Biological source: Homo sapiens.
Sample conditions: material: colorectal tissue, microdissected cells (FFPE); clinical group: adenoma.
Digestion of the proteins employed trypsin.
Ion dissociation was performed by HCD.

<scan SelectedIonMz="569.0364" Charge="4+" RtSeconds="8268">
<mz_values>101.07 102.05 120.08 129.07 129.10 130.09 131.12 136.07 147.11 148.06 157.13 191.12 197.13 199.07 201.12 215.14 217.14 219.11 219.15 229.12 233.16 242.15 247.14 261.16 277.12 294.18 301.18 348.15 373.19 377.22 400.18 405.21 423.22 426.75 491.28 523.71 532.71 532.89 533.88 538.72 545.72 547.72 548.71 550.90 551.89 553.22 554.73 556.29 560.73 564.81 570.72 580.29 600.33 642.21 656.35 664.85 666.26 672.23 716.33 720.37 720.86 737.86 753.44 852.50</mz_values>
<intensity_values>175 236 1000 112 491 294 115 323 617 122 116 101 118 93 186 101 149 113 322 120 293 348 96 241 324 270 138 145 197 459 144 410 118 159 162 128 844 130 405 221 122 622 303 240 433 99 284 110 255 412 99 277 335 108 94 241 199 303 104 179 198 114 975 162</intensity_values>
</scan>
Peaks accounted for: y1 (147.11) | y3 (301.18) | y7 (753.44) | y7++ (377.22) | y8 (852.50) | y8++ (426.75) | y9++ (491.28) | y10++ (564.81) | y11++ (600.33) | y12++ (664.85) | b2 (242.15) | b3 (373.19) | b6 (716.33) | y1-H2O (129.10) | y1-NH3 (130.09) | y10-NH3++ (556.29) | y12-NH3++ (656.35) | y13-NH3++ (720.37) | int(EAF) (348.15) | immonium Q (101.07) | immonium E (102.05) | immonium F (120.08)
Best candidate: IQMLDDTQEAFEVPQRAPGK, 99%
Modifications: none
Monoisotopic mass: 2272.1158 Da
Precursor error: +0.3 ppm
Matched intensity: 43%
Residues the ladder does not order: I1-Q2, L4-D6, T7-Q8, P14-A17, P18-G19